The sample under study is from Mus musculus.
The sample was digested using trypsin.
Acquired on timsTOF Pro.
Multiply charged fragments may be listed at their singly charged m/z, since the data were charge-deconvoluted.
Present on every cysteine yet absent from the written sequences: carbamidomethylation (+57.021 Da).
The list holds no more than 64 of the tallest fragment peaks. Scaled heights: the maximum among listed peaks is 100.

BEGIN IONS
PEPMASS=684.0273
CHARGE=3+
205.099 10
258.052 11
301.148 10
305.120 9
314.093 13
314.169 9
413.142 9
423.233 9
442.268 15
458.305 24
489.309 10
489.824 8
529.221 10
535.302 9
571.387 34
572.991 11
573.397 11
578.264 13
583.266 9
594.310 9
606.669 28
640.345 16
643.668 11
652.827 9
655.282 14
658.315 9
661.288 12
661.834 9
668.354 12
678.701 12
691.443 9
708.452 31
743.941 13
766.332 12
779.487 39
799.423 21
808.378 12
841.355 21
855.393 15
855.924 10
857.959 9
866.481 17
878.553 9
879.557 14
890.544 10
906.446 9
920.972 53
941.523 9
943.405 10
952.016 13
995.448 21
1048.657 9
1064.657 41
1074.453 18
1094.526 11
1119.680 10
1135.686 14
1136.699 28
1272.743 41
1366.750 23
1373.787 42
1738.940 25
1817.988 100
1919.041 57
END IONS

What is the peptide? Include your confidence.
- MTSEDITHASVVAHLGLLR, probability 99%

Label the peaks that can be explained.
458.305 = y4+, 571.387 = y5+, 708.452 = y6+, 779.487 = y7+, 878.553 = y8+, 489.309 = y9++, 1064.657 = y10+, 1135.686 = y11+, 1272.743 = y12+, 1373.787 = y13+, 743.941 = y14++, 1817.988 = y17+, 1919.041 = y18+, 640.345 = y18+++, 205.099 = a2+, 423.233 = int. ITHA